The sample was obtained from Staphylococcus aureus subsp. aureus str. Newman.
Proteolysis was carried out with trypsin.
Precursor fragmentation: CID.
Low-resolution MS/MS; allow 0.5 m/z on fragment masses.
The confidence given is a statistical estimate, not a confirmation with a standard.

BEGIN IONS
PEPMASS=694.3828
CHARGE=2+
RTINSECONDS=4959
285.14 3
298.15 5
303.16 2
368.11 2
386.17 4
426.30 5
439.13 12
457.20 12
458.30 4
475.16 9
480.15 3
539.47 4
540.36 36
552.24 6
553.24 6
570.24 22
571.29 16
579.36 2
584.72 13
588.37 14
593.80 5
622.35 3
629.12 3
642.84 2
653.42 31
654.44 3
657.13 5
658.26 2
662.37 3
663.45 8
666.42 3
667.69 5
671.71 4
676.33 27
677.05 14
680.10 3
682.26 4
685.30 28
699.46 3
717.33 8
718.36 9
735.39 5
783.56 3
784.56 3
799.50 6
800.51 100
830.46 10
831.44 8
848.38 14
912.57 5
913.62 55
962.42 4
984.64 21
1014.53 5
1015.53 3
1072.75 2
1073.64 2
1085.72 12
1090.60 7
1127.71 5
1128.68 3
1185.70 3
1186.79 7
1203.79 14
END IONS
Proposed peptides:
1) SNTTAIFINQIR[Label:13C(6)15N(4)], favoured
2) SNTTALFINQIR[Label:13C(6)15N(4)], outside chance
The I/L forms fit the peaks equally well.
Peak labels for the leading candidate: 800.51: y6+, 913.62: y7+, 540.36: y4+, 653.42: y5+, 685.30: parent-H2O++, 570.24: b6-H2O+, 984.64: y8+, 588.37: b6+, 1203.79: b11+, 848.38: b8+, 457.20: b5-H2O+, 1085.72: y9+, 830.46: b8-H2O+, 718.36: b7-NH3+, 475.16: b5+, 717.33: b7-H2O+, 1090.60: b10+, 426.30: y3+, 735.39: b7+, 298.15: y2+, 962.42: b9+, 386.17: b4-H2O+, 654.44: y5+ isotope, 1185.70: b11-H2O+, 285.14: b3-H2O+, 783.56: y6-NH3+, 1073.64: b10-NH3+, 303.16: b3+